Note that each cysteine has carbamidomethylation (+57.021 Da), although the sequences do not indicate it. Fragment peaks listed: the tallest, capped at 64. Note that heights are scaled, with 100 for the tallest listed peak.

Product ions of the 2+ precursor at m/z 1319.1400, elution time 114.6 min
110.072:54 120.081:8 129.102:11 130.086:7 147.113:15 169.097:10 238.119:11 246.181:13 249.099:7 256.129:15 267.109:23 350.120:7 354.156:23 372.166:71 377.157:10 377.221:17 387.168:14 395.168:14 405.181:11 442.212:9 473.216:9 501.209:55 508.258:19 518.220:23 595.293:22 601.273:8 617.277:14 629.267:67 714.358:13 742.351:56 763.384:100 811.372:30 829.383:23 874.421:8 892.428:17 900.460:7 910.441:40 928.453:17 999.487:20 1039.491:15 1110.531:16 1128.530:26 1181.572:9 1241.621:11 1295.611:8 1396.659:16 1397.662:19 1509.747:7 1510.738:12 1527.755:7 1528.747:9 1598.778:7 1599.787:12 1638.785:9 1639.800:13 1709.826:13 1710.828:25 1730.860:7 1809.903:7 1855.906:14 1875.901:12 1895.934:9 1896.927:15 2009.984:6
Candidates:
* AYHEQLSVAEITNAAFEPASMMVK: very strong, 99%
Calculated monoisotopic mass: 2636.2615 Da | Bonds covered: 20 of 23 | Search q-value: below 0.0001 | Measured neutral mass: 2636.265 Da | Order taken from the database: A1-H3, P18-A19
Labelled peaks: 147.113 (y1), 246.181 (y2), 377.221 (y3), 508.258 (y4), 595.293 (y5), 763.384 (y7), 892.428 (y8), 1039.491 (y9), 1110.531 (y10), 1181.572 (y11), 1295.611 (y12), 1396.659 (y13), 1509.747 (y14), 1638.785 (y15), 1709.826 (y16), 1895.934 (y18), 372.166 (b3), 501.209 (b4), 629.267 (b5), 742.351 (b6), 829.383 (b7), 928.453 (b8), 999.487 (b9), 1128.530 (b10), 1241.621 (b11), 1527.755 (b14), 1598.778 (b15), 129.102 (y1-H2O), 130.086 (y1-NH3), 874.421 (y8-H2O), 354.156 (b3-H2O), 811.372 (b7-H2O), 910.441 (b8-H2O), 473.216 (a4), 601.273 (a5), 714.358 (a6), 900.460 (a8), 169.097 (int PA), 238.119 (int PAS-H2O), 249.099 (int HE-H2O), 256.129 (int PAS), 267.109 (int HE), 350.120 (int SMM), 377.157 (int HEQ-H2O), 387.168 (int PASM), 395.168 (int HEQ), 617.277 (int PASMMV), 110.072 (imm(H)), 120.081 (imm(F)), 1397.662 (y13+i), 1510.738 (y14+i), 1528.747 (b14+i), 1599.787 (b15+i), 1639.800 (y15+i), 1710.828 (y16+i), 1896.927 (y18+i)

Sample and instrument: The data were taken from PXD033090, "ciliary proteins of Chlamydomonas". The sample analysed here came from Chlamydomonas reinhardtii. Sample details: strain: 21gr (CC-1690, mt+); genotype: wild type; material: cilia. The proteins underwent trypsin digestion. MS2 spectra: HCD, acquired on Q Exactive HF.